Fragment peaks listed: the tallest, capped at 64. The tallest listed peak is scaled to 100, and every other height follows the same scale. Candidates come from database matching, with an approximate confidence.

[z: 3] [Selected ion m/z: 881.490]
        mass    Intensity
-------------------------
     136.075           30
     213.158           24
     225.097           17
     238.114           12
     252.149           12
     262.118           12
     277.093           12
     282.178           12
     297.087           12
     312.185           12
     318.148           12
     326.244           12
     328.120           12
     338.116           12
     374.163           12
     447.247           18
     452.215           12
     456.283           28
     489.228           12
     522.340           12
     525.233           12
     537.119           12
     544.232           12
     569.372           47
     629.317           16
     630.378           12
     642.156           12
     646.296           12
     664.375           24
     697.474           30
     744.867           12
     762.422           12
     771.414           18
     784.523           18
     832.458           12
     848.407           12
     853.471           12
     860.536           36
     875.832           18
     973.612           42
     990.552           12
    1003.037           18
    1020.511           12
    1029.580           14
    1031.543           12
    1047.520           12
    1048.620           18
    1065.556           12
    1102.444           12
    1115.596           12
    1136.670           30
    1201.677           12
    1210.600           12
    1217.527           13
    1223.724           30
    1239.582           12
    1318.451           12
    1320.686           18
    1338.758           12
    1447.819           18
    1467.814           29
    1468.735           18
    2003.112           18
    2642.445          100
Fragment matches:
- imm Y, 136.08
- b2, 213.16
- b3, 326.24
- y5, 569.37
- b6, 664.38
- y6, 697.47
- y7, 860.54
- y8, 973.61
- y19^2+, 1115.60
- y9, 1136.67
- y10, 1223.72
- y11, 1338.76
- p, 2642.45
Top hit: LVLSHNPLTTVEDSYLYKLPALR, 99%
Mods: none
Molecular formula: C122H196N30O35
Calculated monoisotopic mass: 2641.4479 Da
Bonds covered: 11 of 22
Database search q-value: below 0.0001
Measured neutral mass: 2641.448 Da

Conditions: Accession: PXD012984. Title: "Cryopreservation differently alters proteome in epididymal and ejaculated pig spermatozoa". In terms of species, the sample is from Sus scrofa domesticus. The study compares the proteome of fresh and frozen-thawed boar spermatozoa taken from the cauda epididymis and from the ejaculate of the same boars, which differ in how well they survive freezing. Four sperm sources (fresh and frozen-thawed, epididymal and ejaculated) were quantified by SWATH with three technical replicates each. The sample: material: spermatozoa. Proteins were proteolysed with trypsin. Run on TripleTOF 5600.